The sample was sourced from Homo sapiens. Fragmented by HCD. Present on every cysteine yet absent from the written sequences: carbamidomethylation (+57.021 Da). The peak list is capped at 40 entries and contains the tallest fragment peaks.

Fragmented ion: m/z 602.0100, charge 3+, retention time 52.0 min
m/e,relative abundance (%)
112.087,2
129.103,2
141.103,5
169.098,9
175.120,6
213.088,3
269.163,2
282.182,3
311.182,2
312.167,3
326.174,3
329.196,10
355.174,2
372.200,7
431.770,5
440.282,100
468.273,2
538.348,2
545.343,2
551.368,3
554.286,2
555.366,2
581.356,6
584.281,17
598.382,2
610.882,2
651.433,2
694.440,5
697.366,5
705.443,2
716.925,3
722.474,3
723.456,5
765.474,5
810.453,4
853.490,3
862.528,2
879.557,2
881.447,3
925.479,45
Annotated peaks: 175.120 (y_1) | 329.196 (y_3) | 598.382 (y_5) | 879.557 (y_8) | 440.282 (y_8^2) | 610.882 (y_11^2) | 716.925 (y_13^2) | 372.200 (b_3) | 584.281 (b_5) | 697.366 (b_6) | 810.453 (b_7) | 925.479 (b_8) | 311.182 (y_3-H2O) | 312.167 (y_3-NH3) | 468.273 (y_4-NH3) | 581.356 (y_5-NH3) | 694.440 (y_6-NH3) | 765.474 (y_7-NH3) | 862.528 (y_8-NH3) | 431.770 (y_8-NH3^2) | 355.174 (b_3-NH3) | 141.103 (int(PA-CO)) | 169.098 (int(PA)) | 213.088 (int(PD)) | 282.182 (int(PAL)) | 326.174 (int(PDL)) | 551.368 (int(PALLR)) | 554.286 (int(PDLLD)) | 112.087 (R-NH3 immonium)
Hits:
1) TNRPDLLDPALLRPGR | 45%
2) TNRPDIIDPAILRPGR | 45%
Observed mass: 1803.008 Da